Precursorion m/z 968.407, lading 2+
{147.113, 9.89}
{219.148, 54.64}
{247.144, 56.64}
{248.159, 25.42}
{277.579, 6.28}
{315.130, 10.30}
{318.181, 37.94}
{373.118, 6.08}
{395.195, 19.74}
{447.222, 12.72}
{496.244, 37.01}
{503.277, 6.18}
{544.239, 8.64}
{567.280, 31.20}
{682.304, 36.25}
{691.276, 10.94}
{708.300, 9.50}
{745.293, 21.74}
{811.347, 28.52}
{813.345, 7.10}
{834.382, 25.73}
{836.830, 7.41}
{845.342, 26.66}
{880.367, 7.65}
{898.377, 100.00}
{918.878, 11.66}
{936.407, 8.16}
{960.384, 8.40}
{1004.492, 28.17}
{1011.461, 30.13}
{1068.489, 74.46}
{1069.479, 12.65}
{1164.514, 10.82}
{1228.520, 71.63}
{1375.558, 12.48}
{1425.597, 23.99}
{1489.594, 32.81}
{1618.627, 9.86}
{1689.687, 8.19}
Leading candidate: VFAENM(ox)C(cam)GLSEDATM(ox)TK, near certain
PTMs: oxidation on M6, carbamidomethylation on C7 and oxidation on M15 | Elemental formula: C78H126N20O31S3 | Intensity explained: 96% | Backbone bonds with an ion: 16 of 16 | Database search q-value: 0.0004 | Source protein: Myosin-binding protein C, slow-type (Mybpc1, A0A571BEN1) | Position in protein: 974-990 | Organism: Mus musculus | Order not fixed by the main ion series: none
Peak annotations: {"147.113": "y1", "219.148": "a2", "247.144": "b2", "248.159": "y2", "315.130": "AEN internal", "318.181": "b3", "395.195": "y3", "447.222": "b4", "496.244": "y4", "544.239": "b5-NH3", "567.280": "y5", "682.304": "y6", "691.276": "b6-NH3", "708.300": "b6", "745.293": "y13 2+", "811.347": "y7", "813.345": "y15-CH4SO 2+", "834.382": "y8-CH4SO", "836.830": "y15-NH3 2+", "845.342": "y15 2+", "880.367": "y8-H2O", "898.377": "y8", "918.878": "y16 2+", "936.407": "precursor-CH4SO 2+", "1004.492": "y10-CH4SO", "1011.461": "y9", "1068.489": "y10", "1164.514": "y11-CH4SO", "1228.520": "y11", "1375.558": "y12", "1425.597": "y13-CH4SO", "1489.594": "y13", "1618.627": "y14", "1689.687": "y15"}

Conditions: Organism of origin: Mus musculus. The sample: extract: anion exchange (Resource Q) protein complex fraction, SDS-PAGE lane in-gel digest. The protease here was trypsin. The instrument was Q Exactive, and the fragmentation method was HCD.